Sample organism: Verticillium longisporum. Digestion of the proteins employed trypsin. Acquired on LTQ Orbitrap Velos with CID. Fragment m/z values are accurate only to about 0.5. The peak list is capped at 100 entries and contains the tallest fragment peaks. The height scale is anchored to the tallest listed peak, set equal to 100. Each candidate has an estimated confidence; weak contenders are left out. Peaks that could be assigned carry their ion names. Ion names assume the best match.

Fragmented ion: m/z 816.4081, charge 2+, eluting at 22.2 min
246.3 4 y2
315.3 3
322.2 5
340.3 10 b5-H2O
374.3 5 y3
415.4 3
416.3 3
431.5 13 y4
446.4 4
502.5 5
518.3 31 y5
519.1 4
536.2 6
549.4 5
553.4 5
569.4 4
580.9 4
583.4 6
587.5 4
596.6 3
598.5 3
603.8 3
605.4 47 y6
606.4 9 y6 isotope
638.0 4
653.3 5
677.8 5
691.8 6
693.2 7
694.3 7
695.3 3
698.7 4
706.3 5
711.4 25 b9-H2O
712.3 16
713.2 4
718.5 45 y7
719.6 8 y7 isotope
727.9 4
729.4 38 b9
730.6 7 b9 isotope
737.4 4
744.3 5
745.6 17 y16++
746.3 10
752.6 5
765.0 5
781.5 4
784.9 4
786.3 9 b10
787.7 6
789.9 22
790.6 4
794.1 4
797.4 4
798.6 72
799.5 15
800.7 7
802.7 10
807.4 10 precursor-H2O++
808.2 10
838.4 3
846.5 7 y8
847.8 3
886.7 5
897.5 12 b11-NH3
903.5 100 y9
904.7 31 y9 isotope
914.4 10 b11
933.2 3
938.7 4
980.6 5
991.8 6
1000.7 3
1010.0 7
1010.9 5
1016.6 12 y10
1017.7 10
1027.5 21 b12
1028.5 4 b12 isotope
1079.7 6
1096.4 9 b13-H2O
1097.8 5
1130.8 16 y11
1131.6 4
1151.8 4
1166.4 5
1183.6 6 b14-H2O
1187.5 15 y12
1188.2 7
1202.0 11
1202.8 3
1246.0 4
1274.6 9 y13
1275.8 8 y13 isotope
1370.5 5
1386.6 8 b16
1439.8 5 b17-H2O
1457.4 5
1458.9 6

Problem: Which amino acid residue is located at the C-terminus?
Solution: R, arginine.

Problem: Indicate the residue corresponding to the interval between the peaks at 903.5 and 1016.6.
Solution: Observed 113.1, residue mass 113.1, matched to leucine or isoleucine (L/I).

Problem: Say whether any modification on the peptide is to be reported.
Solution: Nope.

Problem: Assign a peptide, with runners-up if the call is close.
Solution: AAGSASGNIGQLSSGQAR, confident

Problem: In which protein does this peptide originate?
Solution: Nucleolar GTP-binding protein 2 (BN1708_010582, A0A0G4KSF4), residues 763 to 780 (not unique: other genes encoding it, 1).

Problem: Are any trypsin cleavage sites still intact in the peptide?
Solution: Zero missed sites.

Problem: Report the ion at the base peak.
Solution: m/z 903.5, ion y9, the last 9 residues (GQLSSGQAR), charge 1+.

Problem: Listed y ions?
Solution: y2, y3, y4, y5, y6, y7, y8, y9, y10, y11, y12, y13 and y16.